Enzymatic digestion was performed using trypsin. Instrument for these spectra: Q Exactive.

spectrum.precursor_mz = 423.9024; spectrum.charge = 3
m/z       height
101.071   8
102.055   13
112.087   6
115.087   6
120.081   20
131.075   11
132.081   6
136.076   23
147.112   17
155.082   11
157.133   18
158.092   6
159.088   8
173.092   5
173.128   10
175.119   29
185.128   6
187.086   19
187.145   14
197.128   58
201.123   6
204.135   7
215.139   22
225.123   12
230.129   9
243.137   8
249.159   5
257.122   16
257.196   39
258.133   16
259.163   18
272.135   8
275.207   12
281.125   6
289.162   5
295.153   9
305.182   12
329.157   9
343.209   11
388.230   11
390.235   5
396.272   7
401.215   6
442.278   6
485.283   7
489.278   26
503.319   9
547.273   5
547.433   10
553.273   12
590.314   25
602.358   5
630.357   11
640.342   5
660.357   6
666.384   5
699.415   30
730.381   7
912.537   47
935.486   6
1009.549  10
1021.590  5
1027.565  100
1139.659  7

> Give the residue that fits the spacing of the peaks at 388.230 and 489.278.
The distance between the peaks is 101.048, which fits the residue mass of threonine (T), 101.048.

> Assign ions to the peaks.
175.12 (y1), 289.16 (y2), 388.23 (y3), 489.28 (y4), 602.36 (y5), 699.42 (y6), 912.54 (y8), 1027.57 (y9), 243.14 (b2), 158.09 (y1-NH3), 272.14 (y2-NH3), 1009.55 (y9-H2O), 225.12 (b2-H2O), 553.27 (b5-H2O), 102.06 (a1), 215.14 (a2), 329.16 (DGR internal), 112.09 (imm. R-NH3)

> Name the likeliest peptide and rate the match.
  ELDGRPITVNR (99%)

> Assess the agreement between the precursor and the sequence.
The deviation from the calculated m/z of 423.9018 is +1.3 ppm.

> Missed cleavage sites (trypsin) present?
Count: 0.

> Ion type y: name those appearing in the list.
y1, y2, y3, y4, y5, y6, y8 and y9.

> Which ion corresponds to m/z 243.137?
Ion b2 is the peak at m/z 243.137: the first 2 residues (EL), charge 1+.